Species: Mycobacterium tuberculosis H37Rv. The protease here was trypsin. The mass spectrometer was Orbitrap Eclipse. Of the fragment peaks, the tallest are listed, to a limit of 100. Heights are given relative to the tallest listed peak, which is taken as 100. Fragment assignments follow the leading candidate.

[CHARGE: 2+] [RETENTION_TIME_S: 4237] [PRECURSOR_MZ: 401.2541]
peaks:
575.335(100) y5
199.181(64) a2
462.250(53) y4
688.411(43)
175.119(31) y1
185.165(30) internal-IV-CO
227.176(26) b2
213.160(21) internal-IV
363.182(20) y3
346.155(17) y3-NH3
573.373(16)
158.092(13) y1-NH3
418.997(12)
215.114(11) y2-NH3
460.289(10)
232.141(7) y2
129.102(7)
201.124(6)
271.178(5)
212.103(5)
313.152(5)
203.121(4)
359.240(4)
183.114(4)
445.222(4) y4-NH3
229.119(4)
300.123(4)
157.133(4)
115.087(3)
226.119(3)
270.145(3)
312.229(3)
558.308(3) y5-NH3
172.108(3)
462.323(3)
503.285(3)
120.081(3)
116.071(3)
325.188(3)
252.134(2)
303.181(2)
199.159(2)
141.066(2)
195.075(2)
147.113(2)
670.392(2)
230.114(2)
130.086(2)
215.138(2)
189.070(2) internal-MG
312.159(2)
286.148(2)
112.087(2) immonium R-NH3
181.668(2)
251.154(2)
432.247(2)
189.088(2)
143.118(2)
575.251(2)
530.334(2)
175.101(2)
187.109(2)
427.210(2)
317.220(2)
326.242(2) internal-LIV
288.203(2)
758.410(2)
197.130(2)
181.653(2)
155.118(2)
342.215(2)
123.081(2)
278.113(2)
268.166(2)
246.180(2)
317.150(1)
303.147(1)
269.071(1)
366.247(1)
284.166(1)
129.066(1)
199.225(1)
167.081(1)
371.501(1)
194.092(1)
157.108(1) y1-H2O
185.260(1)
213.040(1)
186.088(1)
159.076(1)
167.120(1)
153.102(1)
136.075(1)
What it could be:
* ILIVMGR (0.99)
Modified residues: none; Chemical formula: C36H68N10O8S; Calculated mass: 800.4942 Da; Precursor mass error: -0.7 ppm; Explained intensity: 62%; Bond coverage: 5 of 6; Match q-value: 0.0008; From protein: Probable acyl-CoA dehydrogenase FadE2 (fadE2, P96831); Species: Mycobacterium tuberculosis